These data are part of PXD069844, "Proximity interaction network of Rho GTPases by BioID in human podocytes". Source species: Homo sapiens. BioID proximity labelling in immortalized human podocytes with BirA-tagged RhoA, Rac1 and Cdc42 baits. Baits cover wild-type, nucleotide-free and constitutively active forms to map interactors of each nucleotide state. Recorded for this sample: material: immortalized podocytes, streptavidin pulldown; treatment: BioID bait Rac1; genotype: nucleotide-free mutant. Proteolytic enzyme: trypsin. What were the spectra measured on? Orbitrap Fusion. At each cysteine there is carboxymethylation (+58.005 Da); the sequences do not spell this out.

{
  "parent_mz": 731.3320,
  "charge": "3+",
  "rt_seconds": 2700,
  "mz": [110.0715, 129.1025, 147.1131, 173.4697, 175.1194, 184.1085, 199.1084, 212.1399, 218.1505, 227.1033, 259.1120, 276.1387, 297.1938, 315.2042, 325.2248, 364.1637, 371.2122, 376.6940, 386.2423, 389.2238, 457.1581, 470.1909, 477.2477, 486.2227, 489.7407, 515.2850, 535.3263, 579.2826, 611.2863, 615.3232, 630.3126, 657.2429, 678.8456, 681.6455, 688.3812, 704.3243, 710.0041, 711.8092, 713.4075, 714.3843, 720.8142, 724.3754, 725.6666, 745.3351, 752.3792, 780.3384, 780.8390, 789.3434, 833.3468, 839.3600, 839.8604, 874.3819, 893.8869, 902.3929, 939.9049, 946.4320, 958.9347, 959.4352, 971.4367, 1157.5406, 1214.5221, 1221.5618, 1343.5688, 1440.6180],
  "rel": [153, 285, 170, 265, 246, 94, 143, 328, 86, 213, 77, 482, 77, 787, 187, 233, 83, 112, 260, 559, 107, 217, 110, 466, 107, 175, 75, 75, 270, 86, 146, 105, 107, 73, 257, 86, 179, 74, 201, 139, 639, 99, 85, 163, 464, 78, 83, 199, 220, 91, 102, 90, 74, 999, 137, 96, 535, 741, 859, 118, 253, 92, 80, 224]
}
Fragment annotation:
imm H 110.07
y1-H2O+ 129.10
y1+ 147.11
int PE-CO 199.11
b2-CH4SO+ 212.14
y2+ 218.15
int PE 227.10
b2-NH3+ 259.11
b2+ 276.14
y3-H2O+ 297.19
y3+ 315.20
b3-CH4SO+ 325.22
int PEH 364.16
b3-H2O+ 371.21
b6++ 376.69
y4+ 386.24
b3+ 389.22
int PEDD 457.16
int PEGGE 470.19
int LPEH 477.25
y9++ 486.22
b8++ 489.74
y5+ 515.29
b11++ 611.29
b5+ 615.32
y6+ 630.31
int PEDDEA 657.24
b6-CH4SO+ 688.38
prec-CH4SO+++ 710.00
y14-H2O++ 711.81
y14++ 720.81
prec-NH3+++ 725.67
y7+ 745.34
b6+ 752.38
y15-H2O++ 780.34
y15-H2O++ iso1 780.84
y15++ 789.34
b15++ 839.36
b15++ iso1 839.86
y8+ 874.38
y17-NH3++ 893.89
y17++ 902.39
y18++ 958.93
y18++ iso1 959.44
y9+ 971.44
y12+ 1214.52
b11+ 1221.56
y13+ 1343.57
y14+ 1440.62
Assignment: M(+15.99)KLPEHPEGGEPEDDEAPAK
Match confidence: near certain
Modified residues: oxidation on M1; Chemical formula: C92H142N24O36S; Calculated mass: 2190.9739 Da; Precursor mass error: +0.1 ppm; Explained intensity: 86%; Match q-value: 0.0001; From protein: Cell growth-regulating nucleolar protein (LYAR, Q9NX58); Location: 287-306; Organism: Homo sapiens; Neutral mass: 2190.974 Da; Order taken from the database: M1-K2, P4-E5, G9-E11